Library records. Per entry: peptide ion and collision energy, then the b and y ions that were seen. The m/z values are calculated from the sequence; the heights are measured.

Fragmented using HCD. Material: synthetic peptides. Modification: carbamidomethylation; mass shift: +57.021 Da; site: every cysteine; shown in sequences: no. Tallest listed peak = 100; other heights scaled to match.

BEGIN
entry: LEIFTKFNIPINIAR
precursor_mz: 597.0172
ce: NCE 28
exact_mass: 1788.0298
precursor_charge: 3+
Peak m/z | Intensity | label
175.119 | 2.0 | y1
243.134 | 61.0 | b2
246.156 | 2.0 | y2
342.214 | 53.0 | y6^2+
356.218 | 8.0 | b3
359.240 | 2.0 | y3
398.756 | 2.0 | y7^2+
473.283 | 17.0 | y4
497.274 | 7.0 | b8^2+
503.286 | 5.0 | b4
553.816 | 2.0 | b9^2+
586.367 | 10.0 | y5
593.359 | 8.0 | y10^2+
602.342 | 1.0 | b10^2+
604.334 | 5.0 | b5
643.883 | 14.0 | y11^2+
683.420 | 100.0 | y6
717.417 | 35.0 | y12^2+
773.959 | 66.0 | y13^2+
796.504 | 4.0 | y7
838.480 | 13.0 | y14^2+
879.497 | 2.0 | b7
910.547 | 6.0 | y8
993.540 | 18.0 | b8
1057.615 | 8.0 | y9
1106.625 | 8.0 | b9
END

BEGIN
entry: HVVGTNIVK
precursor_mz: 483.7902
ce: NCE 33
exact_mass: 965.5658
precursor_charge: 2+
Peak m/z | Intensity | label
147.113 | 40.0 | y1
237.135 | 96.0 | b2
246.181 | 31.0 | y2
304.661 | 2.0 | b6^2+
336.203 | 16.0 | b3
359.265 | 7.0 | y3
361.203 | 2.0 | b7^2+
393.224 | 5.0 | b4
473.308 | 6.0 | y4
494.272 | 9.0 | b5
574.356 | 4.0 | y5
608.315 | 100.0 | b6
631.377 | 22.0 | y6
721.399 | 54.0 | b7
730.446 | 93.0 | y7
820.468 | 5.0 | b8
829.514 | 31.0 | y8
END

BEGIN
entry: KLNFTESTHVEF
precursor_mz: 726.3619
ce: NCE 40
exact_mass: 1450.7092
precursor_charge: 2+
Peak m/z | Intensity | label
166.086 | 100.0 | y1
242.186 | 53.3 | b2
356.229 | 26.7 | b3
503.298 | 26.7 | b4
529.767 | 20.0 | b9^2+
531.256 | 46.7 | y4
604.345 | 26.7 | b5
733.388 | 33.3 | b6
820.420 | 33.3 | b7
921.468 | 93.3 | b8
949.426 | 13.3 | y8
1058.526 | 13.3 | b9
END

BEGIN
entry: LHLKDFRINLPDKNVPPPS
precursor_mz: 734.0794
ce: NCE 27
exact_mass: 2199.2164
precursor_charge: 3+
Peak m/z | Intensity | label
203.103 | 16.0 | y2
251.150 | 38.0 | b2
300.155 | 41.0 | y3
364.234 | 14.0 | b3
397.208 | 100.0 | y4
475.751 | 1.0 | y9^2+
492.329 | 2.0 | b4
496.277 | 2.0 | y5
569.330 | 2.0 | b9^2+
607.356 | 9.0 | b5
625.872 | 7.0 | b10^2+
731.912 | 4.0 | b12^2+
754.425 | 2.0 | b6
795.959 | 5.0 | b13^2+
797.441 | 13.0 | y14^2+
852.981 | 13.0 | b14^2+
854.954 | 4.0 | y15^2+
902.515 | 61.0 | b15^2+
919.002 | 12.0 | y16^2+
950.494 | 3.0 | y9
951.041 | 15.0 | b16^2+
975.544 | 22.0 | y17^2+
999.568 | 2.0 | b17^2+
1250.737 | 4.0 | b10
END